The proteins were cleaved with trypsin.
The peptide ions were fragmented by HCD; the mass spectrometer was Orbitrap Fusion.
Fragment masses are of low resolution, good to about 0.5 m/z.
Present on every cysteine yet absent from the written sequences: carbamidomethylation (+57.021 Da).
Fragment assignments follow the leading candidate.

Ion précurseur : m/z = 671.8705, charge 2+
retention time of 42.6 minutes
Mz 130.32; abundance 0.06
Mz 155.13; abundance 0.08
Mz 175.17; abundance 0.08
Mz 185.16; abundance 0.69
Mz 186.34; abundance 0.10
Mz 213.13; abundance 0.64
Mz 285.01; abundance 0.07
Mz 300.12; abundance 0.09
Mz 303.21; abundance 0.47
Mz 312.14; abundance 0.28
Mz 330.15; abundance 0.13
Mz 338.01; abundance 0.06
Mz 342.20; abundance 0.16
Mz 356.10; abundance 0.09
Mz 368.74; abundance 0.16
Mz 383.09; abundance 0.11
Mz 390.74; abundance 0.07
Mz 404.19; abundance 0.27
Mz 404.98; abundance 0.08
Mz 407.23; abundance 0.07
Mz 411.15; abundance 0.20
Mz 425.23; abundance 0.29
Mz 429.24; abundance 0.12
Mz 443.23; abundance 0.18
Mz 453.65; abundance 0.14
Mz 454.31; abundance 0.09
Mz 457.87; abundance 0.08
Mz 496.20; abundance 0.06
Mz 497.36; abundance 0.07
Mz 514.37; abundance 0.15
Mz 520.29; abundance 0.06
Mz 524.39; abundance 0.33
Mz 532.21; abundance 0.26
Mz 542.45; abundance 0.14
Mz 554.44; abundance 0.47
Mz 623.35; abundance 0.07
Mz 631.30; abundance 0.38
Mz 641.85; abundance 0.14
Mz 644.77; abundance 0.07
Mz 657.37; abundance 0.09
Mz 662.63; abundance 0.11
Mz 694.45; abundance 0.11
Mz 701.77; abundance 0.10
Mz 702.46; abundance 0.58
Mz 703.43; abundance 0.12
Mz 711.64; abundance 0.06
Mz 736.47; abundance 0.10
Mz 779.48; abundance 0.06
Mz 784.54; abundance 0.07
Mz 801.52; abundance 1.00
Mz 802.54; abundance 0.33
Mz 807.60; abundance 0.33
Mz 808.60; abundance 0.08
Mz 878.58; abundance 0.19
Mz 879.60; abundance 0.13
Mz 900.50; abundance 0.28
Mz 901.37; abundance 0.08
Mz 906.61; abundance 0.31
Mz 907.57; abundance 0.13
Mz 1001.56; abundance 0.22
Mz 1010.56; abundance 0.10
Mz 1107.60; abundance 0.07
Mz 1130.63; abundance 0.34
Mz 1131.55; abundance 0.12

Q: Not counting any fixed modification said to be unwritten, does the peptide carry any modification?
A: No, nothing to report.

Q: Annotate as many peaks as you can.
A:
y1: 175.17
a2: 185.16
b2: 213.13
y2: 303.21
b3: 342.20
b4-H2O: 425.23
b4: 443.23
a5: 514.37
b5-H2O: 524.39
y4: 532.21
b5: 542.45
b6-H2O: 623.35
y5: 631.30
b7-H2O: 694.45
y6: 702.46
y6 iso1: 703.43
y7-NH3: 784.54
y7: 801.52
y7 iso1: 802.54
y8: 900.50
y8 iso1: 901.37
y9: 1001.56
y10: 1130.63
y10 iso1: 1131.55

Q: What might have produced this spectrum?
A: IVETVVAVNDQR, 99%

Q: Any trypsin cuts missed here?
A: None.